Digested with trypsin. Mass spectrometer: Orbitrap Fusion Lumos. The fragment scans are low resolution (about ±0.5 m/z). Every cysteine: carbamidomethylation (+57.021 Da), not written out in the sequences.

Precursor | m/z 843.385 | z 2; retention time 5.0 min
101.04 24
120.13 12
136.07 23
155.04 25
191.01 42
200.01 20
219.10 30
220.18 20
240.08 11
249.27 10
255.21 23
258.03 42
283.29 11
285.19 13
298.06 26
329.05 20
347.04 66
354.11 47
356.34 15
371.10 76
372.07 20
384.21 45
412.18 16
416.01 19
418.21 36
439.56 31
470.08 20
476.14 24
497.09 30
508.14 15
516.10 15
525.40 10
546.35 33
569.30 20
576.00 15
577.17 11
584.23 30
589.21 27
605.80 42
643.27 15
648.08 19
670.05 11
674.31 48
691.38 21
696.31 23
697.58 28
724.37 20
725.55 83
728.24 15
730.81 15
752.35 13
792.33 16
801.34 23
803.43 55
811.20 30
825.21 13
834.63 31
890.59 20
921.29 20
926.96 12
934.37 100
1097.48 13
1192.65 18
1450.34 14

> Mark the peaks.
120.13 is a1 | 136.07 is immonium Y | 191.01 is a2 | 219.10 is b2 | 329.05 is b3-H2O | 347.04 is b3 | 418.21 is y3 | 476.14 is b4 | 546.35 is y4 | 589.21 is b5 | 605.80 is y9^2+ | 674.31 is y5 | 752.35 is b6 | 803.43 is y6 | 834.63 is precursor-H2O^2+ | 934.37 is y7 | 1097.48 is y8

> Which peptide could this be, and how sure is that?
M(+15.99)AQELYMEQKNER
Confidence: 99%
Alternative assignments: none found